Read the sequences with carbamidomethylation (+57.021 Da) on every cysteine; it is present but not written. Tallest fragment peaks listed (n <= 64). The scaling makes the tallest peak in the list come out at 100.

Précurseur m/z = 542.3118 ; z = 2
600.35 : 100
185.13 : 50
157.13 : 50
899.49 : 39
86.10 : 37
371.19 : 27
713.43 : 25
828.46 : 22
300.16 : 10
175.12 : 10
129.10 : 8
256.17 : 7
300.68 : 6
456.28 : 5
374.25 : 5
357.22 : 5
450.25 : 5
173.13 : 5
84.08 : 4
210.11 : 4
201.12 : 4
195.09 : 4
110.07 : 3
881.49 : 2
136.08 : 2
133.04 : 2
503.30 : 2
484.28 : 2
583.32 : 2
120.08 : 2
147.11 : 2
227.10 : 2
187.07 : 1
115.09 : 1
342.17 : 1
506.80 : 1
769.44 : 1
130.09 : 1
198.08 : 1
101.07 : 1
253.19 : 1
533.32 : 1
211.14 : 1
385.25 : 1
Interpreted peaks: Imm-K-NH3 = 84.08 | Imm-L/I = 86.10 | a2 = 157.13 | y1 = 175.12 | b2 = 185.13 | internal AD = 187.07 | internal IP = 211.14 | internal PE = 227.10 | b3 = 256.17 | internal LAD = 300.16 | y5(2+) = 300.68 | y6(2+) = 357.22 | b4 = 371.19 | y3 = 374.25 | y8(2+) = 450.25 | a5 = 456.28 | b5 = 484.28 | y4 = 503.30 | y9(2+) = 506.80 | y5-NH3 = 583.32 | y5 = 600.35 | y6 = 713.43 | y7 = 828.46 | y8-H2O = 881.49 | y8 = 899.49
Interpretation: ALADIPEAKR (almost certain)
Mods: none
Elemental formula: C47H82N14O15
Monoisotopic mass: 1082.6084 Da
Error: +0.6 ppm
Protein: Presequence protease, mitochondrial (SMACR_03974, A0A8S9A2H5)
Measured neutral mass: 1082.609 Da

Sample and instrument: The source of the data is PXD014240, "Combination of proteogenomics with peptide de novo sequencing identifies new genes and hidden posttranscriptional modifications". Sample: Sordaria macrospora. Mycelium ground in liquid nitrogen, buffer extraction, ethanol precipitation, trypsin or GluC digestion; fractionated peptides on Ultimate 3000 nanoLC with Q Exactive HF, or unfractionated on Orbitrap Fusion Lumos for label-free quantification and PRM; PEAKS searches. The sample: strain: R19027 (wild type); genotype: wild type; genome: PRJNA391581; material: mycelium; time: 7 days; medium: BMM liquid medium; method: trypsin digestion, pH 8. Digested with trypsin.